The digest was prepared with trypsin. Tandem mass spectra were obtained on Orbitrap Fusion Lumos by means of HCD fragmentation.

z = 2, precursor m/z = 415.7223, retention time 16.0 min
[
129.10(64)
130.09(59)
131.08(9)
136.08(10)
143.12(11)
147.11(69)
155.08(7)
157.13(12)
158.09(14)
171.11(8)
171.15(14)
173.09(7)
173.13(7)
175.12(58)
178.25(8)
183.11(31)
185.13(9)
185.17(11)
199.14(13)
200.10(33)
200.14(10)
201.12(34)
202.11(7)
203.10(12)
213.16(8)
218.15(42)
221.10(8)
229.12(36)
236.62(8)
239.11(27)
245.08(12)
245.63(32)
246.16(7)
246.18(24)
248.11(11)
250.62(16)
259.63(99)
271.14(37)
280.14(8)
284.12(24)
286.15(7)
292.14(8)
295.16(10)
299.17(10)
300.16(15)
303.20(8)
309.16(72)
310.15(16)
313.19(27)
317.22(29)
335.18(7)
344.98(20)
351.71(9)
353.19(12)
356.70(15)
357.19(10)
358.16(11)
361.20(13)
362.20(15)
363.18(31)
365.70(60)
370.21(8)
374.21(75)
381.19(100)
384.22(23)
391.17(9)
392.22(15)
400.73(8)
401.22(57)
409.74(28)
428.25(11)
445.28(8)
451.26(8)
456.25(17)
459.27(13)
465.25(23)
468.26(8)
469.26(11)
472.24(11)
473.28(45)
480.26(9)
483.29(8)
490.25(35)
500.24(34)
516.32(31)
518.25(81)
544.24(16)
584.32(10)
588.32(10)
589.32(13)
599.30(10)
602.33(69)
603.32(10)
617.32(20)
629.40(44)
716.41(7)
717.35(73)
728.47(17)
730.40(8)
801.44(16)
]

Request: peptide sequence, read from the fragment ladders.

The precursor at m/z 415.7223, charge 2+, has a neutral mass of 829.430 Da.

y series, read from the C-terminus, starting from water plus a proton (19.018):
y1 175.12: +156.10 = R
y2 246.16: +71.04 = A
y 374.21: +128.05 = a gap, perhaps Q, or A + G
y 473.28: +99.07 = V
y 602.33: +129.05 = E
y 717.35: +115.02 = D
What remains between the final y ion and the whole peptide (MH+)? 113.09 = L/I

Starting from a proton (1.007), the b series reads from the N-terminus:
b2 229.12: +228.11 = a gap, perhaps D + L/I, or E + V, or M + P
b3 358.16: +129.04 = E

Together the steps give LDEV(128.05 Da)AR, with each open stretch written as its mass. L stands for leucine or isoleucine, which have the same mass.

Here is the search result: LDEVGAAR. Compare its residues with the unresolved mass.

GA accounts for the 128.05 gap (calc. 128.059).
Total: 829.429 Da calculated, 829.430 Da from the precursor.

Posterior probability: 99%
Fragment assignments:
* 374.21 = y4
* 717.35 = y7
* 602.33 = y6
* 175.12 = y1
* 473.28 = y5
* 229.12 = b2
* 201.12 = a2
* 158.09 = y1-NH3
* 358.16 = b3
* 357.19 = y4-NH3
* 584.32 = y6-H2O
* 246.16 = y2
Further peaks fit a co-eluting peptide: HTAAHVLAQAVK (3+), giving y1 147.11, b2 239.11, y2 246.18, b3 310.15, y3 317.22, b4 381.19, y4 445.28, y5 516.32, b5 518.25, b6 617.32, y6 629.40, y7 728.47, b7 730.40, b8 801.44